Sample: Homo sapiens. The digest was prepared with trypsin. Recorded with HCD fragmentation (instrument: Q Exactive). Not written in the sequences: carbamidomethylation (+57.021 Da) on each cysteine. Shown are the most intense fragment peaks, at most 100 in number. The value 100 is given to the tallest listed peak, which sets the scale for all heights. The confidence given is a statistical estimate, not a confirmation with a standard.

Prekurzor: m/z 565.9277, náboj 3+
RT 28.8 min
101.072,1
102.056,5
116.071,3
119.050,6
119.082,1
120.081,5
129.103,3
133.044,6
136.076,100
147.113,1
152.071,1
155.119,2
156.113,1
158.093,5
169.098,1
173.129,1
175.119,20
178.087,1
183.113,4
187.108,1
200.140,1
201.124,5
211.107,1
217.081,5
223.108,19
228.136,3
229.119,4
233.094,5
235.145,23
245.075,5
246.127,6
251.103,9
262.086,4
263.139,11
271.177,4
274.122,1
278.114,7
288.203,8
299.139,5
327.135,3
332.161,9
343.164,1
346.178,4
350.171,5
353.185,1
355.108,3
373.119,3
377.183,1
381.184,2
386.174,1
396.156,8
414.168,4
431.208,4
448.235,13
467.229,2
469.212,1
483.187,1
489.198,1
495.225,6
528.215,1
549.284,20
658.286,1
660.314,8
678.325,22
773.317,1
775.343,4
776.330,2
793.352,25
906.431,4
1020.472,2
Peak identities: 102.056 imm. E, 133.044 imm. C(cam), 136.076 imm. Y, 158.093 y1-NH3, 175.119 y1, 200.140 int. NL-CO, 201.124 int. LD-CO, 217.081 int. DE-CO, 223.108 int. YS-CO, 228.136 int. NL, 229.119 int. LD, 233.094 int. YS-H2O, 235.145 a2, 245.075 int. DE, 246.127 int. CI-CO, 251.103 int. YS, 262.086 int. TC, 263.139 b2, 271.177 y2-NH3, 274.122 int. CI, 278.114 int. YN, 288.203 y2, 299.139 int. YY-CO, 327.135 int. YY, 332.161 b3-H2O, 343.164 int. NLD, 350.171 b3, 396.156 int. YSY-H2O, 414.168 int. YSY, 431.208 y3-NH3, 448.235 y3, 495.225 b4-H2O, 549.284 y4, 658.286 b5-H2O, 660.314 y5-H2O, 678.325 y5, 773.317 b6-NH3, 775.343 y6-H2O, 776.330 y6-NH3, 793.352 y6, 906.431 y7, 1020.472 y8
Sequences that fit:
1) VYSYYNLDETCIR 0.99
Mods: only the fixed ones; Chemical formula: C75H110N18O25S; Calculated monoisotopic mass: 1694.7610 Da; Mass error: +0.1 ppm; Bond coverage: 10 of 12; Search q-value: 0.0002; Source protein: Complement C3 (C3, Q2UVX4); Position in protein: 1477-1489; Measured neutral mass: 1694.761 Da; Order not fixed by the main ion series: V1-Y2